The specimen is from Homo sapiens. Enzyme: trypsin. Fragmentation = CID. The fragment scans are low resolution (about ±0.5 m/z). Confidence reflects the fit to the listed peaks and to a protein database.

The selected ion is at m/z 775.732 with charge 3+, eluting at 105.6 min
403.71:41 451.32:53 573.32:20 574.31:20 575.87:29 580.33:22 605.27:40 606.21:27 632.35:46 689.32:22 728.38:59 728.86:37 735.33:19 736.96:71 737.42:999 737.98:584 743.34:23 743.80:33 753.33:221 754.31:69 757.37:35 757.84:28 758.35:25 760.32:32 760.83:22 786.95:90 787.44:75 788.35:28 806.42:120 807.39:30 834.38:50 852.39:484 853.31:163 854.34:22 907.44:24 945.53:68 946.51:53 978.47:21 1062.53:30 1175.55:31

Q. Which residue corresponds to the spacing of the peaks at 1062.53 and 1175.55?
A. The residue mass of leucine or isoleucine (L/I) is 113.08, which matches the gap of 113.02.

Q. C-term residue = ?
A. Residue: lysine (K).

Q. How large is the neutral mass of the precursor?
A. The calculation (m/z − 1.00728) × 3 returns 2324.174 Da.

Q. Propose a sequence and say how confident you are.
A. YDDM(ox)LVVPIIENTPEEK(tmtpro) (prob. 99%)

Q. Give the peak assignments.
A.
451.32 → y1
580.33 → y2
806.42 → y4
403.71 → y4^2+
907.44 → y5
575.87 → y7^2+
632.35 → y8^2+
737.42 → y10^2+
786.95 → y11^2+
753.33 → b6
852.39 → b7
1062.53 → b9
1175.55 → b10
760.32 → b13^2+
735.33 → b6-H2O
834.38 → b7-H2O
754.31 → b6 isotope
807.39 → y4 isotope
853.31 → b7 isotope

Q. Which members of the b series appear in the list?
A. b6, b7, b9, b10 and b13.

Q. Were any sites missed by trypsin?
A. The peptide contains none.

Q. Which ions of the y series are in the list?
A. y1, y2, y4, y5, y7, y8, y10 and y11.